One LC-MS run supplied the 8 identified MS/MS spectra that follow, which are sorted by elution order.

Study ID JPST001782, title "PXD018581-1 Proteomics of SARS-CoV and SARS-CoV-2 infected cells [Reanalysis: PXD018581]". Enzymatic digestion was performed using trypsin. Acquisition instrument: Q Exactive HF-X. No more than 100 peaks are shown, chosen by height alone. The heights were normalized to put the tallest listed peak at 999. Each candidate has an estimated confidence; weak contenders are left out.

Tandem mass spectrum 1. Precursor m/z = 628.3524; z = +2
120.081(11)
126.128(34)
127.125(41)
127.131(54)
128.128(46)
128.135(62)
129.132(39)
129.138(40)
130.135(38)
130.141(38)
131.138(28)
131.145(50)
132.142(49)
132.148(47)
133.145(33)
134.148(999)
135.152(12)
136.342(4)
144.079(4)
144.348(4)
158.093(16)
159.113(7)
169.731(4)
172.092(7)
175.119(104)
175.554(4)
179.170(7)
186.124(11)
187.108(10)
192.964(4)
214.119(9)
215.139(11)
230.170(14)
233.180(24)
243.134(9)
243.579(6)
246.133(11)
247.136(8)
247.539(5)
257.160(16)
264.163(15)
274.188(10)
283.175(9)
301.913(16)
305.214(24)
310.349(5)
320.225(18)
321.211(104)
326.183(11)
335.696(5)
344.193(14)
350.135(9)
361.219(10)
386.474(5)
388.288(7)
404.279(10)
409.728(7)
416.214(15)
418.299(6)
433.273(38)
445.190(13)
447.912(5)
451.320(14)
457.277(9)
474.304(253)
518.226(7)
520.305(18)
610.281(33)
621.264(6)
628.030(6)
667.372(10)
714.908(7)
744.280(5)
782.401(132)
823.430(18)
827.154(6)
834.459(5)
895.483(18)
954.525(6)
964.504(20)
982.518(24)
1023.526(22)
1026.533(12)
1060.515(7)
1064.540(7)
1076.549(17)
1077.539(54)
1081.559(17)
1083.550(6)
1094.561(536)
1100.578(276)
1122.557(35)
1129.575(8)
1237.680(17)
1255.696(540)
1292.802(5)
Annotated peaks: 120.081 (immonium F), 126.128 (tag reporter), 127.125 (tag reporter), 127.131 (tag reporter), 128.128 (tag reporter), 128.135 (tag reporter), 129.132 (tag reporter), 129.138 (tag reporter), 130.135 (tag reporter), 130.141 (tag reporter), 131.138 (tag reporter), 131.145 (tag reporter), 132.142 (tag reporter), 132.148 (tag reporter), 133.145 (tag reporter), 134.148 (tag reporter), 135.152 (tag reporter), 158.093 (y1-NH3+), 175.119 (y1+), 257.160 (y2-NH3+), 274.188 (y2+), 305.214 (intact tag), 344.193 (y3-NH3+), 350.135 (internal SFD), 361.219 (y3+), 433.273 (b1+), 457.277 (y4-NH3+), 474.304 (y4+), 520.305 (b2+), 667.372 (b3+), 782.401 (b4+), 823.430 (y7+), 895.483 (b5+), 954.525 (a6+), 964.504 (b6-H2O+), 982.518 (b6+), 1255.696 (precursor+)
Possible peptides:
* (tmtpro)-QSFDLSVR	0.99

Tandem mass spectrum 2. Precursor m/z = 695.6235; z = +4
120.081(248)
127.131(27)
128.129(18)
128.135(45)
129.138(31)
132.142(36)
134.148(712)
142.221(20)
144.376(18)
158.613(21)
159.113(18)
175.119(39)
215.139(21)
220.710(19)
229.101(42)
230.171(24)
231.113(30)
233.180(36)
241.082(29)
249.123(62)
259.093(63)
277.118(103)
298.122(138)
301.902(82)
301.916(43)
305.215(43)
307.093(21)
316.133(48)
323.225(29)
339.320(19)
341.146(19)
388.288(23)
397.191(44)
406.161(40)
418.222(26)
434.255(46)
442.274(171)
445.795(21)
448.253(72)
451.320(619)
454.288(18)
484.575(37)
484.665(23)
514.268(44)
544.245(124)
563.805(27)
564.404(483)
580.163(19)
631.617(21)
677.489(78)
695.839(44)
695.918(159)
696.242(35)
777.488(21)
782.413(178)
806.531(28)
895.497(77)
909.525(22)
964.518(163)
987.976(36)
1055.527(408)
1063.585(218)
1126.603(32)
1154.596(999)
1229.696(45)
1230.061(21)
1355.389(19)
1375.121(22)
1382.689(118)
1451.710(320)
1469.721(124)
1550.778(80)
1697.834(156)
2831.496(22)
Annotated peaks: 120.081 (immonium F), 127.131 (tag reporter), 128.129 (tag reporter), 128.135 (tag reporter), 129.138 (tag reporter), 132.142 (tag reporter), 134.148 (tag reporter), 229.101 (internal PM), 241.082 (internal EE-H2O), 249.123 (internal EF-CO), 259.093 (internal EE), 277.118 (internal EF), 298.122 (internal PMS-H2O), 305.215 (intact tag), 316.133 (internal PMS), 341.146 (internal PNE), 406.161 (internal EFE), 442.274 (b1+), 448.253 (b5++), 451.320 (y1+), 544.245 (internal PMSVE), 564.404 (y2+), 677.489 (y3+), 782.413 (b4+), 806.531 (y4+), 895.497 (b5+), 1055.527 (b6+), 1126.603 (a7+), 1154.596 (b7+), 1382.689 (b9+), 1451.710 (b10-H2O+), 1469.721 (b10+), 1550.778 (b11-H2O+), 1697.834 (b12+)
Possible peptides:
* (tmtpro)-HPNEIC(cam)VPMSVEFEELLK(tmtpro)	0.99

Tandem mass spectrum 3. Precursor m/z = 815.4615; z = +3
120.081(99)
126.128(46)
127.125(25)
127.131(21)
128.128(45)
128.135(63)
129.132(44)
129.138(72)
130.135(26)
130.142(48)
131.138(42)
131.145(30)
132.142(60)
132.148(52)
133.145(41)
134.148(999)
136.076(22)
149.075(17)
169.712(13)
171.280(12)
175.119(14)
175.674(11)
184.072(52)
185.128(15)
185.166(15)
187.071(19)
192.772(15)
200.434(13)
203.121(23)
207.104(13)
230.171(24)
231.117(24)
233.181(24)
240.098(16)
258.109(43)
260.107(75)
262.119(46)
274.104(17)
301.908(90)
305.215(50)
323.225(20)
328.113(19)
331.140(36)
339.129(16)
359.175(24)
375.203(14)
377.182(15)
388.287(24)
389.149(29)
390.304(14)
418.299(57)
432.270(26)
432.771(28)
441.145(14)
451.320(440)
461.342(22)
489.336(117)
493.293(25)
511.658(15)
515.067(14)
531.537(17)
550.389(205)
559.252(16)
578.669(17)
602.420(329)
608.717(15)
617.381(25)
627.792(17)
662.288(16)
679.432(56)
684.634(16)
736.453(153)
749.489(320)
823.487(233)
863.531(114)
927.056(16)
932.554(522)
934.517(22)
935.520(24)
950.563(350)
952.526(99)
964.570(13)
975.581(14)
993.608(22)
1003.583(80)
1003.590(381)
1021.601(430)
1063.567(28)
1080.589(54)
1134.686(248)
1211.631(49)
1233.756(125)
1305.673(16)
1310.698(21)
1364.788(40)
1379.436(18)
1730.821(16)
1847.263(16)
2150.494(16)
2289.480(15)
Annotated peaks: 120.081 (immonium F), 126.128 (tag reporter), 127.125 (tag reporter), 127.131 (tag reporter), 128.128 (tag reporter), 128.135 (tag reporter), 129.132 (tag reporter), 129.138 (tag reporter), 130.135 (tag reporter), 130.142 (tag reporter), 131.138 (tag reporter), 131.145 (tag reporter), 132.142 (tag reporter), 132.148 (tag reporter), 133.145 (tag reporter), 134.148 (tag reporter), 185.128 (internal AL), 187.071 (internal GE), 203.121 (internal VM-CO), 231.117 (internal VM), 240.098 (internal QE-H2O), 258.109 (internal QE), 260.107 (internal MQ), 262.119 (internal FN), 274.104 (internal ESG), 305.215 (intact tag), 359.175 (internal VMQ), 375.203 (internal LFN), 389.149 (internal MQE), 390.304 (a1+), 418.299 (b1+), 451.320 (y1+), 461.342 (a2+), 489.336 (b2+), 550.389 (y2+), 602.420 (b3+), 679.432 (y3+), 736.453 (y4+), 749.489 (b4+), 823.487 (y5+), 863.531 (b5+), 932.554 (b6-H2O+), 934.517 (y6-H2O+), 935.520 (y6-H2O+ isotope), 950.563 (b6+), 952.526 (y6+), 993.608 (a7+), 1003.590 (b7-H2O+), 1021.601 (b7+), 1063.567 (y7-NH3+), 1080.589 (y7+), 1134.686 (b8+), 1211.631 (y8+), 1233.756 (b9+), 1310.698 (y9+), 1364.788 (b10+)
Possible peptides:
* (tmtpro)-LALFNSAIVMQESGEVK(tmtpro)	0.99

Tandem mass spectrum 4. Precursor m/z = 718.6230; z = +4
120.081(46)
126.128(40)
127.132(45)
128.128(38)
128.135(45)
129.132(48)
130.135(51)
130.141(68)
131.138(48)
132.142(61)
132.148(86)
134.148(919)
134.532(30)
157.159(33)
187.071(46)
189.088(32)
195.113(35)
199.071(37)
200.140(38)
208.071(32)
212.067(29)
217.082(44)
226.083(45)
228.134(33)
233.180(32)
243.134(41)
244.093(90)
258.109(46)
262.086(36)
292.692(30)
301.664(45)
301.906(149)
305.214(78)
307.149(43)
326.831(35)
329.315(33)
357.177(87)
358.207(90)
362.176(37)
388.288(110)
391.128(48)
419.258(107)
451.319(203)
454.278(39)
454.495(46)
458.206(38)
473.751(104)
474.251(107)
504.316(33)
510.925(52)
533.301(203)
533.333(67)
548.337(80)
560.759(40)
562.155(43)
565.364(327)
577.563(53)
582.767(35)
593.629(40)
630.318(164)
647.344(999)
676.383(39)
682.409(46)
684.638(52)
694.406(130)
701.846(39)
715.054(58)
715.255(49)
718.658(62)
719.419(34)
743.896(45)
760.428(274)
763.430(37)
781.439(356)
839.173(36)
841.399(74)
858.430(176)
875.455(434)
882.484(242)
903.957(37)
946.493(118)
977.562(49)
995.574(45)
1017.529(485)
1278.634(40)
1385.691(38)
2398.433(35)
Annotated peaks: 126.128 (tag reporter), 127.132 (tag reporter), 128.128 (tag reporter), 128.135 (tag reporter), 129.132 (tag reporter), 130.135 (tag reporter), 130.141 (tag reporter), 131.138 (tag reporter), 132.142 (tag reporter), 132.148 (tag reporter), 134.148 (tag reporter), 187.071 (internal DA), 189.088 (internal TS), 199.071 (internal SE-H2O), 200.140 (internal NI-CO), 217.082 (internal SE), 226.083 (internal EN-H2O), 228.134 (internal NI), 243.134 (internal IE), 244.093 (internal EN), 258.109 (internal DAA), 262.086 (internal NM(ox)), 305.214 (intact tag), 357.177 (internal IEN), 362.176 (internal M(ox)LT), 391.128 (internal ENM(ox)), 419.258 (b1+), 451.319 (y1+), 533.301 (b2+), 548.337 (y2-NH3+), 565.364 (y2+), 630.318 (b3-NH3+), 647.344 (b3+), 694.406 (y3+), 760.428 (b4+), 763.430 (y4-H2O+), 781.439 (y4+), 858.430 (b5-NH3+), 875.455 (b5+), 882.484 (y5+), 946.493 (b6+), 977.562 (y6-H2O+), 995.574 (y6+), 1017.529 (b7+), 1385.691 (y9+)
Possible peptides:
* (tmtpro)-NNNIDAAIENIENM(ox)LTSENK(tmtpro)	0.99

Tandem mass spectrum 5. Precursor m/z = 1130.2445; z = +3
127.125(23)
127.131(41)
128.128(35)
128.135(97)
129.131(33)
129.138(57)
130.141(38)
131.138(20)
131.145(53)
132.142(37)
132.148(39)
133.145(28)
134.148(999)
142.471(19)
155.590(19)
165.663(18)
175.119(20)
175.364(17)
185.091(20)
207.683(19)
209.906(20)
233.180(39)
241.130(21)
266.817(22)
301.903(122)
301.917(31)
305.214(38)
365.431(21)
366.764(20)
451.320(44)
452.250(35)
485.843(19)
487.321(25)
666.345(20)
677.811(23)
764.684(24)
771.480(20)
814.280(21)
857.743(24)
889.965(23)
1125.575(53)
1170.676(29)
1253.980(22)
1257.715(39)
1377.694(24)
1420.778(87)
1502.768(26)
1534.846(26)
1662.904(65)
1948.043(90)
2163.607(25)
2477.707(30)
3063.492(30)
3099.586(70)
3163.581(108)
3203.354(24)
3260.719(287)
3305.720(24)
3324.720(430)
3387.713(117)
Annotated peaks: 127.125 (tag reporter), 127.131 (tag reporter), 128.128 (tag reporter), 128.135 (tag reporter), 129.131 (tag reporter), 129.138 (tag reporter), 130.141 (tag reporter), 131.138 (tag reporter), 131.145 (tag reporter), 132.142 (tag reporter), 132.148 (tag reporter), 133.145 (tag reporter), 134.148 (tag reporter), 305.214 (intact tag), 451.320 (y1+), 452.250 (b1+), 487.321 (b2-CH4SO+), 1170.676 (y7+), 1257.715 (y8+), 1377.694 (b10-CH4SO+), 1420.778 (y9+), 1662.904 (y11+), 1948.043 (y14+)
Possible peptides:
* (tmtpro)-M(ox)VM(ox)ISLEGEDGLDEIYSFSESLRK(tmtpro)	0.90

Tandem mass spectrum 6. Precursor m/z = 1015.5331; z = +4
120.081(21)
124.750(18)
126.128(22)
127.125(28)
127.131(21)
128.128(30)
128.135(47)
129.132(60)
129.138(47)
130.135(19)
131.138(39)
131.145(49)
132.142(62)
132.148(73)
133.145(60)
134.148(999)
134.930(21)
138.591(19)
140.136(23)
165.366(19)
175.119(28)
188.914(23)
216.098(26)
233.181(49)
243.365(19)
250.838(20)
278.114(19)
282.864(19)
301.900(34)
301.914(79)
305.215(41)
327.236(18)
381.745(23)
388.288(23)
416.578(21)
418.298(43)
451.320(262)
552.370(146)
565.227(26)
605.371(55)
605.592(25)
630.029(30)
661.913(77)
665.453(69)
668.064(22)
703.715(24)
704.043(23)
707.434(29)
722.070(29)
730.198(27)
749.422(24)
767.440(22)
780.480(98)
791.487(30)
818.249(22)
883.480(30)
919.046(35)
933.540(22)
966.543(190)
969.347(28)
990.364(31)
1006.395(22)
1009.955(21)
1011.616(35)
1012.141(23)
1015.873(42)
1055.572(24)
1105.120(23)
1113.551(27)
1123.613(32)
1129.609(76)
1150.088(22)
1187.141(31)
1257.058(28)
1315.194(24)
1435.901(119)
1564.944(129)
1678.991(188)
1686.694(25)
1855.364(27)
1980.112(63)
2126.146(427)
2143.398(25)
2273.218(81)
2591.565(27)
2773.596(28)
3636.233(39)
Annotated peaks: 120.081 (immonium F), 126.128 (tag reporter), 127.125 (tag reporter), 127.131 (tag reporter), 128.128 (tag reporter), 128.135 (tag reporter), 129.132 (tag reporter), 129.138 (tag reporter), 130.135 (tag reporter), 131.138 (tag reporter), 131.145 (tag reporter), 132.142 (tag reporter), 132.148 (tag reporter), 133.145 (tag reporter), 134.148 (tag reporter), 216.098 (internal SQ), 278.114 (internal NY), 305.215 (intact tag), 418.298 (b1+), 451.320 (y1+), 552.370 (y2+), 605.371 (b5++), 661.913 (b6++), 665.453 (y3+), 780.480 (y4+), 966.543 (y6+), 1129.609 (y7+), 1435.901 (b7+), 1564.944 (b8+), 1678.991 (b9+), 2126.146 (b12+), 2273.218 (b13+)
Possible peptides:
* (tmtpro)-LTK(tmtpro)EEILENWNM(ox)FVGSQATNYGEDLTK(tmtpro)	0.95

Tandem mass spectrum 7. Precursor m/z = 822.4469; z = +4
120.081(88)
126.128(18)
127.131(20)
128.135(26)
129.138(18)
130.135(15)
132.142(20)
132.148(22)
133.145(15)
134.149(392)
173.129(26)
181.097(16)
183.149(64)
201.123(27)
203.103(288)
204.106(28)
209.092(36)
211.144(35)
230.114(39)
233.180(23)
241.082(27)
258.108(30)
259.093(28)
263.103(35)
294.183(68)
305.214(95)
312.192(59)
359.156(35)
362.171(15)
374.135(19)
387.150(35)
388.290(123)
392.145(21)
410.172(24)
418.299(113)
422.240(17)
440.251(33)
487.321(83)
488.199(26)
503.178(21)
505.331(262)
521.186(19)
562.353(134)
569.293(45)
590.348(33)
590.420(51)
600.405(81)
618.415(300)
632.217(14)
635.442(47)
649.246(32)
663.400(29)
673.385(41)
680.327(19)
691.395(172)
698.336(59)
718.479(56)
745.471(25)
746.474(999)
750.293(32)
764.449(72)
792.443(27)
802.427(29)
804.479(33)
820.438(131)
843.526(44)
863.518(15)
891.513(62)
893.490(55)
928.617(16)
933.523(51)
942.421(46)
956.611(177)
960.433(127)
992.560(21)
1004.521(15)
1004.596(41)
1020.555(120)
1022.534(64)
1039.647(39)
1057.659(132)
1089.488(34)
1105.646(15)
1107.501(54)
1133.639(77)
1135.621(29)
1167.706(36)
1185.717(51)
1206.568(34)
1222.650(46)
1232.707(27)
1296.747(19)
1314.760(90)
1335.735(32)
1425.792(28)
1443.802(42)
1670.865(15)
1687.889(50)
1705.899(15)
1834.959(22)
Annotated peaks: 120.081 (immonium F), 126.128 (tag reporter), 127.131 (tag reporter), 128.135 (tag reporter), 129.138 (tag reporter), 130.135 (tag reporter), 132.142 (tag reporter), 132.148 (tag reporter), 133.145 (tag reporter), 134.149 (tag reporter), 173.129 (internal SI-CO), 183.149 (internal PL-CO), 201.123 (internal SI), 203.103 (y2+), 204.106 (y2+ isotope), 211.144 (internal PL), 230.114 (internal TQ), 241.082 (internal EE-H2O), 258.108 (internal QE), 259.093 (internal EE), 263.103 (internal FD), 294.183 (internal PLT-H2O), 305.214 (intact tag), 312.192 (internal PLT), 359.156 (internal TQE), 362.171 (internal DFV), 374.135 (internal EFD-H2O), 387.150 (internal QEE), 392.145 (internal EFD), 410.172 (internal FDF), 418.299 (b1+), 440.251 (internal QPLT), 487.321 (b2-H2O+), 488.199 (internal TQEE), 505.331 (b2+), 521.186 (internal EEFD), 562.353 (internal EK(tmtpro)), 569.293 (internal PLTQE), 590.420 (a3+), 600.405 (b3-H2O+), 618.415 (b3+), 673.385 (internal EEK(tmtpro)-H2O), 691.395 (internal EEK(tmtpro)), 698.336 (internal PLTQEE), 718.479 (a4+), 746.474 (b4+), 764.449 (y4+), 804.479 (internal LEEK(tmtpro)), 820.438 (internal EEK(tmtpro)E), 843.526 (b5+), 893.490 (y5+), 928.617 (a6+), 956.611 (b6+), 1004.521 (y6-H2O+), 1022.534 (y6+), 1039.647 (b7-H2O+), 1057.659 (b7+), 1135.621 (y7+), 1167.706 (b8-H2O+), 1185.717 (b8+), 1222.650 (y8+), 1296.747 (b9-H2O+), 1314.760 (b9+), 1335.735 (y9+), 1425.792 (b10-H2O+), 1443.802 (b10+), 1687.889 (b12-H2O+), 1705.899 (b12+), 1834.959 (b13-H2O+)
Possible peptides:
* (tmtpro)-LSIQPLTQEEFDFVLSLEEK(tmtpro)EPS	0.99

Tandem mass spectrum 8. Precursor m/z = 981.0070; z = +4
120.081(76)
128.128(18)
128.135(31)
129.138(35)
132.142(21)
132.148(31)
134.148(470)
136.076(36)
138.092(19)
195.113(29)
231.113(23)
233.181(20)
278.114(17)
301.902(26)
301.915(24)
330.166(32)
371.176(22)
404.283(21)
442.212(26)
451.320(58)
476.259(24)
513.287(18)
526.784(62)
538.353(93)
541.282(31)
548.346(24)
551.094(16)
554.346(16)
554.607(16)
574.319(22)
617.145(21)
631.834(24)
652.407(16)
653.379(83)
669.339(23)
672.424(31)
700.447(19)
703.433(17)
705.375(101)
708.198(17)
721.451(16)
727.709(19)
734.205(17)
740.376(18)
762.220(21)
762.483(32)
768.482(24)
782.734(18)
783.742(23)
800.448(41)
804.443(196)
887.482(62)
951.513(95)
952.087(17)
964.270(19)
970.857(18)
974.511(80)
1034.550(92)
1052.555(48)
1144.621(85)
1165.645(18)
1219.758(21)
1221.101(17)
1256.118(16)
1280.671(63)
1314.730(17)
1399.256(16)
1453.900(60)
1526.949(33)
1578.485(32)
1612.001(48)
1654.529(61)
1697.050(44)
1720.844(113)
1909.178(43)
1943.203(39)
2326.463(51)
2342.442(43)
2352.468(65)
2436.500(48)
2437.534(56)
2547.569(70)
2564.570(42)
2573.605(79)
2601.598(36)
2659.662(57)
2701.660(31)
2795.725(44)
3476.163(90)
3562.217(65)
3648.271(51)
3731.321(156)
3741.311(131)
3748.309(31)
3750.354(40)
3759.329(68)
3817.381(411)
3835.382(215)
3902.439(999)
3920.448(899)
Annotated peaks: 120.081 (immonium F), 128.128 (tag reporter), 128.135 (tag reporter), 129.138 (tag reporter), 132.142 (tag reporter), 132.148 (tag reporter), 134.148 (tag reporter), 136.076 (immonium Y), 330.166 (internal TLD), 371.176 (internal PLC(cam)), 404.283 (b1+), 442.212 (internal PLC(cam)A), 451.320 (y1+), 538.353 (y2+), 541.282 (internal PLC(cam)AV), 653.379 (y3+), 669.339 (internal PLC(cam)AVQ), 705.375 (b4+), 800.448 (y4+), 804.443 (b5+), 887.482 (y5+), 951.513 (b6+), 974.511 (y6+), 1034.550 (b7-H2O+), 1052.555 (b7+), 1144.621 (y8+), 1165.645 (b8+), 1280.671 (b9+), 1314.730 (y10+), 1720.844 (b12+)
Possible peptides:
* (tmtpro)-VADDVFTLDYNYPLC(cam)AVQAFGIGLSSFDSK(tmtpro)	0.99